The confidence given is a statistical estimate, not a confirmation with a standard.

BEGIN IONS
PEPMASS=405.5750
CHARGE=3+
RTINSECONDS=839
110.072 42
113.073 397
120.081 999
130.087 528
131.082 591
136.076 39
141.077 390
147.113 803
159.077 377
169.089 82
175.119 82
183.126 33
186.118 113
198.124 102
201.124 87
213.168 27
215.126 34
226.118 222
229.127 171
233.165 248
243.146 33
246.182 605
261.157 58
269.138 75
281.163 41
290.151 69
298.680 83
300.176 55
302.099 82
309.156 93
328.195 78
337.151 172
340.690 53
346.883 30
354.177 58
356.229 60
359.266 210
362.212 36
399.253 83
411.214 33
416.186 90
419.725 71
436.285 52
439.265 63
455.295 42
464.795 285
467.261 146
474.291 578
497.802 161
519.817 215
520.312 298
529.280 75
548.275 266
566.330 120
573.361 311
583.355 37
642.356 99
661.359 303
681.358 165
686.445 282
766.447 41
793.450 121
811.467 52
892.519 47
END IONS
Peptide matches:
1. GTQGK[+57.0215]IVDLVK 90%
Modified residues: carbamidomethylation on K5
Formula: C53H95N15O17
Monoisotopic mass: 1213.7030 Da
Share of listed intensity explained: 48%
Protein match: Alpha-1-antitrypsin (SERPINA1, P01009)
Location: 188-198
Species: Homo sapiens
Observed mass: 1213.703 Da
Peaks accounted for: 130.087 is y1-17, 131.082 is a2, 147.113 is y1, 159.077 is b2, 243.146 is internal GK[+57.0215], 246.182 is y2, 356.229 is internal GK[+57.0215]I, 359.266 is y3, 362.212 is b7-18(2+), 419.725 is b8-18(2+), 436.285 is y7(2+), 455.295 is internal GK[+57.0215]IV, 464.795 is y8(2+), 474.291 is y4, 519.817 is y9-18(2+), 520.312 is y9-17(2+), 573.361 is y5, 642.356 is b6, 686.445 is y6

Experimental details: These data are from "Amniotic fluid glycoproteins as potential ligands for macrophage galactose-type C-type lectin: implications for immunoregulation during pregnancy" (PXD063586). The sample derives from Homo sapiens. The digesting enzyme was trypsin. Tandem mass spectra were obtained on Orbitrap Exploris 480.